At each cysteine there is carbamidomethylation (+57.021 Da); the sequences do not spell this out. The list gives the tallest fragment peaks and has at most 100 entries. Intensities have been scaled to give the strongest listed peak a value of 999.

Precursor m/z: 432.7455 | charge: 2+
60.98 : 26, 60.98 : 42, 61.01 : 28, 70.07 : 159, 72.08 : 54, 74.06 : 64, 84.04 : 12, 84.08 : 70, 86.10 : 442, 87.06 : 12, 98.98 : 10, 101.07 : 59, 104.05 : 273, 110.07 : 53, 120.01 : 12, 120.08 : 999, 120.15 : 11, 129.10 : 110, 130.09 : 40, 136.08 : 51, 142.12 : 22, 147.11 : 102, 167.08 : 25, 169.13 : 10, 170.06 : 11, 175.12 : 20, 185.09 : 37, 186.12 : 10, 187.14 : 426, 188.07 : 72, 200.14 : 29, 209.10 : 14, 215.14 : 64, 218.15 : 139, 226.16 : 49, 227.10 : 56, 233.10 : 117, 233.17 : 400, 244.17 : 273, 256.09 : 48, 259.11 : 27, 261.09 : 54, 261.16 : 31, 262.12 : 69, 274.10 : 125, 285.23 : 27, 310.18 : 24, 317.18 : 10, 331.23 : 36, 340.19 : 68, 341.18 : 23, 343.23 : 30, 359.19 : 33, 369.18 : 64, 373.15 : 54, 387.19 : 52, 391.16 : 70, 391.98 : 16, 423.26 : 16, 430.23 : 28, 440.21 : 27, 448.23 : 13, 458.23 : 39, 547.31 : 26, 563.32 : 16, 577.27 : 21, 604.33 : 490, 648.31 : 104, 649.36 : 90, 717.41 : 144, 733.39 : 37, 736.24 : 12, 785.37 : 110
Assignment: FLGDTLAK, probability 0.99
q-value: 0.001
Observed mass: 863.476 Da
Assignments: immonium F = 120.08, y6 = 604.33, immonium L/I = 86.10, internal TL-CO = 187.14, a2 = 233.17, y7 = 717.41, y2 = 218.15, internal GDT = 274.10, y1-H2O = 129.10, y1 = 147.11, immonium K-NH3 = 84.08, immonium T = 74.06, internal TL = 215.14, internal LGDT = 387.19, internal GDT-H2O = 256.09, y1-NH3 = 130.09, y3 = 331.23, b2 = 261.16, y2-H2O = 200.14, y5 = 547.31

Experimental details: Conditions of this sample: organism: Treponema phagedenis; material: cell pellet. The digestion used trypsin. Acquisition was done on Q Exactive.